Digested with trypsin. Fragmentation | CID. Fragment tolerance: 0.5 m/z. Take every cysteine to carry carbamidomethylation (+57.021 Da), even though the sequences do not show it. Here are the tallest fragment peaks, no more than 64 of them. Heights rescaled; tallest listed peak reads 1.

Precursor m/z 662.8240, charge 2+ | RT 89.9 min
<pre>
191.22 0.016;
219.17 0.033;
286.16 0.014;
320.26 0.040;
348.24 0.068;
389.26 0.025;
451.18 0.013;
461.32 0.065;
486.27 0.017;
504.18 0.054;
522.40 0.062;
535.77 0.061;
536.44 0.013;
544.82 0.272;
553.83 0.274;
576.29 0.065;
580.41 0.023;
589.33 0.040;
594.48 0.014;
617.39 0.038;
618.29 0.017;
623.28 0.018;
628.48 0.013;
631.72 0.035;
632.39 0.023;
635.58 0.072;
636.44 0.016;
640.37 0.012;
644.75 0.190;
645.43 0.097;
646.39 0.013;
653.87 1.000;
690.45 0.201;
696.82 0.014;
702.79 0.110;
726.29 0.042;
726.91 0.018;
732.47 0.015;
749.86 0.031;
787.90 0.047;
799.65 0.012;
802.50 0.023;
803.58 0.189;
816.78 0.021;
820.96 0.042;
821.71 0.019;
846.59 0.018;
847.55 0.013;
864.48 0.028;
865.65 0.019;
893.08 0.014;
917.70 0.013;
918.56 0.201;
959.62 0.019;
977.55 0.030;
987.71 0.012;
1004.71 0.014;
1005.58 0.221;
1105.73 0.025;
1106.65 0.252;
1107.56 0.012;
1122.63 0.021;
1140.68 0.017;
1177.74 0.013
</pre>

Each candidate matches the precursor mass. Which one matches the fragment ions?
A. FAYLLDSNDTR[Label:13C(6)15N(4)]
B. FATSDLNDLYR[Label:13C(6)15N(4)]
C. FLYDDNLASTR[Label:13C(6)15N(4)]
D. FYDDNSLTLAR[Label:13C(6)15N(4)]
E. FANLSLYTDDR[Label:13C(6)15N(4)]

Answer: B
Per candidate, the matched b and y ions number 7 for A, 18 for B, 6 for C, 3 for D and 7 for E.

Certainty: 0.99
Labelled peaks:
m/z 219.17: b2
m/z 320.26: b3
m/z 348.24: y2
m/z 389.26: b4-18
m/z 461.32: y3
m/z 504.18: b5-18
m/z 522.40: b5
m/z 544.82: y9-18^2
m/z 553.83: y9^2
m/z 576.29: y4
m/z 580.41: y10-18^2
m/z 589.33: y10^2
m/z 617.39: b6-18
m/z 618.29: b6-18 iso1
m/z 635.58: b6
m/z 636.44: b6 iso1
m/z 653.87: prec-18^2
m/z 690.45: y5
m/z 803.58: y6
m/z 864.48: b8
m/z 865.65: b8 iso1
m/z 918.56: y7
m/z 977.55: b9
m/z 1005.58: y8
m/z 1106.65: y9
m/z 1107.56: y9 iso1
m/z 1122.63: b10-18